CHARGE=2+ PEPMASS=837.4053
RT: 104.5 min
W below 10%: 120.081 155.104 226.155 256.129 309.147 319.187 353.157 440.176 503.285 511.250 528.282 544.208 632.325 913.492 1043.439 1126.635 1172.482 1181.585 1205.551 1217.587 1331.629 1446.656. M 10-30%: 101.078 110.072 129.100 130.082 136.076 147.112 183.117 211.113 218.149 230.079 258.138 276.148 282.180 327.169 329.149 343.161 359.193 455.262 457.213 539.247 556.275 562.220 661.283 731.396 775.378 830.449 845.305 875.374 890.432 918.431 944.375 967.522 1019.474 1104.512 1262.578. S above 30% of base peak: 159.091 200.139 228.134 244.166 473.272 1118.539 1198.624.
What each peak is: {"y1": 147.11, "y2": 244.17, "y3": 359.19, "y8": 890.43, "y9": 1019.47, "y10": 1118.54, "y11": 1217.59, "y12": 1331.63, "y13": 1446.66, "b2": 228.13, "b3": 343.16, "b4": 457.21, "b5": 556.28, "y2-H2O": 226.16, "b4-NH3": 440.18, "b5-NH3": 539.25, "a2": 200.14}
Peptide call: NLDNVVEDSMVVDPK, probability 0.99
Mods: none; Theoretical neutral mass: 1672.7978 Da; Matched intensity: 37%; Backbone bonds with an ion: 9 of 14; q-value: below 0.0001; Neutral mass: 1672.796 Da
Another precursor seems to contribute: GC(mmts)WDSIHVVEVQEK (2+, m/z 837.88): y4 503.29, y5 632.33, y6 731.40, b7 845.31, b8 944.38, y8 967.52, b9 1043.44, b10 1172.48

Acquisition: Sample species: Gallus gallus. The sample: strain: specific-pathogen-free White Leghorn; material: spleen; time: 4 days post-infection. The digestion used trypsin. Analysis was carried out on Q Exactive.